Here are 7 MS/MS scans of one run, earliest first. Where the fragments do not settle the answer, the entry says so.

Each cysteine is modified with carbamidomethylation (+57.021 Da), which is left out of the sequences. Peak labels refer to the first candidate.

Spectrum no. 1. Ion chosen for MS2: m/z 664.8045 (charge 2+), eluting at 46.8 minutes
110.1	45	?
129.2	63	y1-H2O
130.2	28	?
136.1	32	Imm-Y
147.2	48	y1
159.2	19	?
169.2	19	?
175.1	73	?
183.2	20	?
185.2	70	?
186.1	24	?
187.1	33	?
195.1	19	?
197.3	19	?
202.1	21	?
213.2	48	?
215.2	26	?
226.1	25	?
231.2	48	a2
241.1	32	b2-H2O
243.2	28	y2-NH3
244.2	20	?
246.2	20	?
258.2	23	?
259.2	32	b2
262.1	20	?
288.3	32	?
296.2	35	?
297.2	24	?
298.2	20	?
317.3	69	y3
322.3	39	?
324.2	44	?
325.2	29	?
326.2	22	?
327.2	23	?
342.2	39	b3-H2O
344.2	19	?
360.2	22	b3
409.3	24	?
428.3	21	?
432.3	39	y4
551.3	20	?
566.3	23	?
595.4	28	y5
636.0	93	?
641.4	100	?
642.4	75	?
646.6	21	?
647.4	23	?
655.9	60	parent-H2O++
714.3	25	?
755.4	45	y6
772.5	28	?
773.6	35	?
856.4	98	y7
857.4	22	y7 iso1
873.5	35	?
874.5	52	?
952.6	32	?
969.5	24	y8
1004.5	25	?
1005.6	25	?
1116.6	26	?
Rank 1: EETLTCYN(deam)GIK
Reliability: secure
Next best: nothing close

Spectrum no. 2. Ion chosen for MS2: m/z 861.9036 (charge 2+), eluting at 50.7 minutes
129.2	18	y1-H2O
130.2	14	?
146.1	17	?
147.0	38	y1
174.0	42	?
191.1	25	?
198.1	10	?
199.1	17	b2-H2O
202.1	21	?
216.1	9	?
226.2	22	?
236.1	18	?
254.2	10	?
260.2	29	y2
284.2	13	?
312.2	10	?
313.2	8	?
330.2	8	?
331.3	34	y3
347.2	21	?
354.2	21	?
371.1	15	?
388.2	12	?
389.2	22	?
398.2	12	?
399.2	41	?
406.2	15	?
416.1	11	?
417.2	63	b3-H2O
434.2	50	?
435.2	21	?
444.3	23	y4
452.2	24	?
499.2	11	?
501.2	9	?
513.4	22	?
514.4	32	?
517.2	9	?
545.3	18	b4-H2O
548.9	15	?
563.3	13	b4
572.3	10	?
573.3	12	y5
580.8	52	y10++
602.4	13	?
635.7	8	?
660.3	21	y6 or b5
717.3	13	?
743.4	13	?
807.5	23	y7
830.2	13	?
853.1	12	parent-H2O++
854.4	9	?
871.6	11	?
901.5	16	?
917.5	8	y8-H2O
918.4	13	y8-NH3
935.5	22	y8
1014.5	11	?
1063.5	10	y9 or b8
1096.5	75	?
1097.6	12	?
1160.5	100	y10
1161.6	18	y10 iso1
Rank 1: ESW(diox)QPQQM(ox)SELALK
Reliability: probable
Next best: nothing close

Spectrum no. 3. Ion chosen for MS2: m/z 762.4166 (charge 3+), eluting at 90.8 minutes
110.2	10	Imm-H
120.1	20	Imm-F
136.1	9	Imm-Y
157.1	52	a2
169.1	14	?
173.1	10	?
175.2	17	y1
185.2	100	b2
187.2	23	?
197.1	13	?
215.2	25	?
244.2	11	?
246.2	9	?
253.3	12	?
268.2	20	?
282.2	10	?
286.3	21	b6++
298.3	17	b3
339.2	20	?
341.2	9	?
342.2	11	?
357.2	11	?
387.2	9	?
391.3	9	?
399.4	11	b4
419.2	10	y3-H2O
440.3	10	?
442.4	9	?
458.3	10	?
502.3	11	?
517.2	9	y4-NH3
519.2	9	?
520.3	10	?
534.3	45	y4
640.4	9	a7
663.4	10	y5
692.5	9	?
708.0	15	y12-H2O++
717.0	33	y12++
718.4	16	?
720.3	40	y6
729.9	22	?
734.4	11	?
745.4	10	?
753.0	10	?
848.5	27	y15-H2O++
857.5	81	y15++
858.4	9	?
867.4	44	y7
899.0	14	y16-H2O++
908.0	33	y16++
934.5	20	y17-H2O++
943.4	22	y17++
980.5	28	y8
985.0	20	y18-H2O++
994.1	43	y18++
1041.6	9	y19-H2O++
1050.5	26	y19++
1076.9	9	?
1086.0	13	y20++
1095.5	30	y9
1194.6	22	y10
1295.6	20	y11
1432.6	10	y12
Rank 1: IALTATPALHTVDIFGEPVYR via the M+1 peak
Reliability: secure
Next best: nothing close

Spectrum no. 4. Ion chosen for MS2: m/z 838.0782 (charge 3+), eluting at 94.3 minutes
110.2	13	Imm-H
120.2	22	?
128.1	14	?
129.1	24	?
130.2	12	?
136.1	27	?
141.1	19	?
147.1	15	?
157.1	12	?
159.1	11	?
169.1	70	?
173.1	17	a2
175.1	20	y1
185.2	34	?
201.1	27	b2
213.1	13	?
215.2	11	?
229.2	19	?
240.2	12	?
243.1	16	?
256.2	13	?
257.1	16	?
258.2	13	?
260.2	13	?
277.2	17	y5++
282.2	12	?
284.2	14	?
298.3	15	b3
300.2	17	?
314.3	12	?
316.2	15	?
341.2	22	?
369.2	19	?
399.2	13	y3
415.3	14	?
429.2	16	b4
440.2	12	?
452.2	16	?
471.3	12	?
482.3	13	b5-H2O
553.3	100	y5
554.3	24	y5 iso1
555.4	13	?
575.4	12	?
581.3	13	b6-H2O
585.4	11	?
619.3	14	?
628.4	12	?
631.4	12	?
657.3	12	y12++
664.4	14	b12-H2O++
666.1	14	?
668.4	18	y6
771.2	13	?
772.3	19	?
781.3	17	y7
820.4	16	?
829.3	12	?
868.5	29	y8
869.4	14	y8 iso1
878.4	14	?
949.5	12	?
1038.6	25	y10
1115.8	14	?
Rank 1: ISPMAVEEVIEM(ox)QGLSLDPGSHR via the M+1 peak
Reliability: probable
Next best: nothing close

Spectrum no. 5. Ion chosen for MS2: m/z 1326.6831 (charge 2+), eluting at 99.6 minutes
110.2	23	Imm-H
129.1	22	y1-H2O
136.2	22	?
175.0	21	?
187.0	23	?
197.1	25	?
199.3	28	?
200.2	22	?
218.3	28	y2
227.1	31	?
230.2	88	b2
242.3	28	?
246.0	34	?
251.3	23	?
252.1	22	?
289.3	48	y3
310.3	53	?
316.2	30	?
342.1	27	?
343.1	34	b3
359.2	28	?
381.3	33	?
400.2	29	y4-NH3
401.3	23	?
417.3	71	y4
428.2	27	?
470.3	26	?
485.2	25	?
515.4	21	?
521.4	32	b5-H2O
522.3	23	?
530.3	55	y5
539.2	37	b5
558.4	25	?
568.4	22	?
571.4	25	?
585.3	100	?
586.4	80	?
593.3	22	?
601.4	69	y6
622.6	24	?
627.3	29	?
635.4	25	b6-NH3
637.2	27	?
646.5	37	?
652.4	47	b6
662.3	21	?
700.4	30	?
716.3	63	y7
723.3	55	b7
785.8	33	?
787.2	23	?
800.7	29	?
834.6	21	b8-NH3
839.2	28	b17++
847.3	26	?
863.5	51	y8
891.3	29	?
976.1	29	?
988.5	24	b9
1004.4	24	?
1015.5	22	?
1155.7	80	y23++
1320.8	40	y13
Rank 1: NN(deam)IPVIAQHTGADSASVIFDAIQAAK
Reliability: uncertain
Next best: N(deam)NIPVIAQHTGADSASVIFDAIQAAK [uncertain]
Same sequence; the site is what is uncertain.

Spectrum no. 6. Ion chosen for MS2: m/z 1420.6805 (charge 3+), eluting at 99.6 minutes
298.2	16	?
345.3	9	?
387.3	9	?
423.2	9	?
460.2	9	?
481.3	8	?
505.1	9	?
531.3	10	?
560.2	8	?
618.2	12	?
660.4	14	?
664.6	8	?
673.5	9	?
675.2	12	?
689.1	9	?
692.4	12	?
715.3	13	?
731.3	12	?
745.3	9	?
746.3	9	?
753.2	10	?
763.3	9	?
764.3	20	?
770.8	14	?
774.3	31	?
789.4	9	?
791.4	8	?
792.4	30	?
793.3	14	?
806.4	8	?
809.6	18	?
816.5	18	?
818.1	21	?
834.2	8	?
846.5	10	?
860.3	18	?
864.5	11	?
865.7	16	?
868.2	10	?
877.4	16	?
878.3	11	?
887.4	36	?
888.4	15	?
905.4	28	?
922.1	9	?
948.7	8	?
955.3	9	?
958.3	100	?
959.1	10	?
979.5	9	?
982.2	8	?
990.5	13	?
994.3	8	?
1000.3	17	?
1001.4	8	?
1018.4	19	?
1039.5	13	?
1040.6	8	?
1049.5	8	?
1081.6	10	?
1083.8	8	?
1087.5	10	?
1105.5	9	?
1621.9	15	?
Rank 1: none found

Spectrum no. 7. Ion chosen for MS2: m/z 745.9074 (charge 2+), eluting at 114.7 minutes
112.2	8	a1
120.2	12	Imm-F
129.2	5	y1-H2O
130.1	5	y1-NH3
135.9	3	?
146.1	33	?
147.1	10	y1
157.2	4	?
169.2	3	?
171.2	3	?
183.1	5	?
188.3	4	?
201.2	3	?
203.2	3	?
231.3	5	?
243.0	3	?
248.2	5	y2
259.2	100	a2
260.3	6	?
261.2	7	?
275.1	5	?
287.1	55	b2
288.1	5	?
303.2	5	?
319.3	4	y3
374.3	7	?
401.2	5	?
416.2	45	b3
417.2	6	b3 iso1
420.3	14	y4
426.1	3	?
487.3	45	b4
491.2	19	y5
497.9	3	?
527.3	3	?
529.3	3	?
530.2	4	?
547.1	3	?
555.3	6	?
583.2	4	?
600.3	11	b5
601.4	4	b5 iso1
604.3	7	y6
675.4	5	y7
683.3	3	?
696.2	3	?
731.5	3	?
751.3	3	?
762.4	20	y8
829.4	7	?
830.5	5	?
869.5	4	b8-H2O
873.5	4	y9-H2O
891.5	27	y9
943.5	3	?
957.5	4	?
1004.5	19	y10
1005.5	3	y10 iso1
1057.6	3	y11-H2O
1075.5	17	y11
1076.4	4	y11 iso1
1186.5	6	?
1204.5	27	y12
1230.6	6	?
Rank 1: (+26)-IFEALESALATATK
Reliability: probable
Next best: nothing close

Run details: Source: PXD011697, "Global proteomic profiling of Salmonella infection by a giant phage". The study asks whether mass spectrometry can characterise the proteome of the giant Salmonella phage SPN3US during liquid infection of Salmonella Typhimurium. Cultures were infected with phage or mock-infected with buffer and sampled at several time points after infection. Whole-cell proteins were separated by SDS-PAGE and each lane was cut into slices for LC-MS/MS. Experimental condition: organism: Salmonella enterica serovar Typhimurium; material: cells; medium: M9CA medium with glucose. Peptides were generated by digestion with trypsin. The measurements were made on Orbitrap Fusion Lumos. Low-resolution MS/MS; allow 0.5 m/z on fragment masses.